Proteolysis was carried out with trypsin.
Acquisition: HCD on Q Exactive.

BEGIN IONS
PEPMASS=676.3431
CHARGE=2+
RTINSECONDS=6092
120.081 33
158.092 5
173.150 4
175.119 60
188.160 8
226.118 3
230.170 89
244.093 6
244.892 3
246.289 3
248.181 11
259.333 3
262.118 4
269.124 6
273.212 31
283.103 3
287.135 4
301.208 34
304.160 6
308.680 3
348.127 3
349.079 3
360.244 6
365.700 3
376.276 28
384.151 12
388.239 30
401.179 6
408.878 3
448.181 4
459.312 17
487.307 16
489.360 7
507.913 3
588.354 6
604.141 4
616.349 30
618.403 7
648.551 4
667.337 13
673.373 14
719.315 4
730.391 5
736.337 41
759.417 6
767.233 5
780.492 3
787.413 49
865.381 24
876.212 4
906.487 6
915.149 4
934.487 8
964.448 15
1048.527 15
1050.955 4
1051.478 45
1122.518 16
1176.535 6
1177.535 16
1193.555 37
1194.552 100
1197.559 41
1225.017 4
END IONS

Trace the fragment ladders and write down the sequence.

The precursor ion at m/z 676.3431 carries charge 2+, so its neutral mass is 1350.672 Da.

y ions read from the C-terminal end; the starting point is water plus a proton (19.018):
y1 175.119: +156.101 = R
y2 304.160: +129.041 = E
y 736.337: +432.177 = a gap, left open
y 865.381: +129.044 = E
y 964.448: +99.067 = V
y 1051.478: +87.030 = S
Step from the final y ion to the whole peptide (MH+): 300.20 = A with the terminal +229.16

Series: b; read from: N-terminus; start: a proton (1.007):
b1 301.208: +300.201 = A with the terminal +229.16
b2 388.239: +87.031 = S
b3 487.307: +99.068 = V
b4 616.349: +129.042 = E
b5 673.373: +57.024 = G
b6 730.391: +57.018 = G
b7 787.413: +57.022 = G
b8 934.487: +147.074 = F
b9 1048.527: +114.040 = N
From the last b ion to the whole peptide (MH+, less water): 285.14 = a gap that may be E + R, or V + W (this step gives no order)

The peptide comes out as (tmt)-ASVEGGGFNER, calculated mass 1350.673 Da.

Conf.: 0.99
Assigned peaks:
| m/z | ion |
|---|---|
| 120.081 | F immonium |
| 158.092 | y1-NH3+ |
| 175.119 | y1+ |
| 230.170 | tag ion |
| 244.093 | int(NE) |
| 262.118 | int(FN) |
| 273.212 | a1+ |
| 287.135 | y2-NH3+ |
| 301.208 | b1+ |
| 304.160 | y2+ |
| 360.244 | a2+ |
| 388.239 | b2+ |
| 401.179 | y3-NH3+ |
| 448.181 | int(GFNE) |
| 459.312 | a3+ |
| 487.307 | b3+ |
| 588.354 | a4+ |
| 616.349 | b4+ |
| 667.337 | p-H2O++ |
| 673.373 | b5+ |
| 719.315 | y7-NH3+ |
| 730.391 | b6+ |
| 736.337 | y7+ |
| 759.417 | a7+ |
| 787.413 | b7+ |
| 865.381 | y8+ |
| 906.487 | a8+ |
| 934.487 | b8+ |
| 964.448 | y9+ |
| 1048.527 | b9+ |
| 1051.478 | y10+ |